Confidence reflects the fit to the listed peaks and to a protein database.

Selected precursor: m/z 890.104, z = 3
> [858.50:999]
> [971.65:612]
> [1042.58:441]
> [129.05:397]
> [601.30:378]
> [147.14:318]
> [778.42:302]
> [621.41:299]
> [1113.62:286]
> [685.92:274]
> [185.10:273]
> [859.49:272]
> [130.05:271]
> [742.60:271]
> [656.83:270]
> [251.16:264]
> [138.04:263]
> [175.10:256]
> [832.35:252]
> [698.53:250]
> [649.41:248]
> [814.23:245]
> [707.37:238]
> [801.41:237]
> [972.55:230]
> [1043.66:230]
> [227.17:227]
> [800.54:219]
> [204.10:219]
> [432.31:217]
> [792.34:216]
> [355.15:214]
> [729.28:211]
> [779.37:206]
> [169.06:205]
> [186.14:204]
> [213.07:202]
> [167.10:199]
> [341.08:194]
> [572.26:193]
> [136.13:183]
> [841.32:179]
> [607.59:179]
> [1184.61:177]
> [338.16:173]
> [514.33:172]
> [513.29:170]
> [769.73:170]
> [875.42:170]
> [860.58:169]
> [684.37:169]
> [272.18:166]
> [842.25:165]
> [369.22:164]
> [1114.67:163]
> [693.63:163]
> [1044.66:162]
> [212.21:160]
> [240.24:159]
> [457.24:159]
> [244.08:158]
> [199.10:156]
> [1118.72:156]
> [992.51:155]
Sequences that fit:
#1 GSQHS[+79.9663]PTRPAAAATAAAALGSLSGPGGAR (0.80)
#2 GS[+79.9663]QHSPTRPAAAATAAAALGSLSGPGGAR (0.10)
Positional isomers that this scan does not fully resolve.
Organism: Mus musculus
Ions assigned, taking the likeliest candidate:
m/z 175.10: y1
m/z 240.24: b5-H3PO4²⁺
m/z 457.24: y5
m/z 514.33: y6
m/z 572.26: b12-H3PO4²⁺
m/z 601.30: y7
m/z 621.41: b12²⁺
m/z 656.83: b13²⁺
m/z 707.37: b14²⁺
m/z 729.28: b16-H3PO4²⁺
m/z 778.42: b16²⁺
m/z 800.54: b18-H3PO4²⁺
m/z 801.41: y9
m/z 814.23: b17²⁺
m/z 858.50: y10
m/z 859.49: y10+i
m/z 971.65: y11
m/z 972.55: y11+i
m/z 1042.58: y12
m/z 1043.66: y12+i
m/z 1113.62: y13
m/z 1114.67: y13+i
m/z 1184.61: y14

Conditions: In terms of species, the sample is from Mus musculus. Spectra from Orbitrap Fusion Lumos. Fragment tolerance: 0.5 m/z.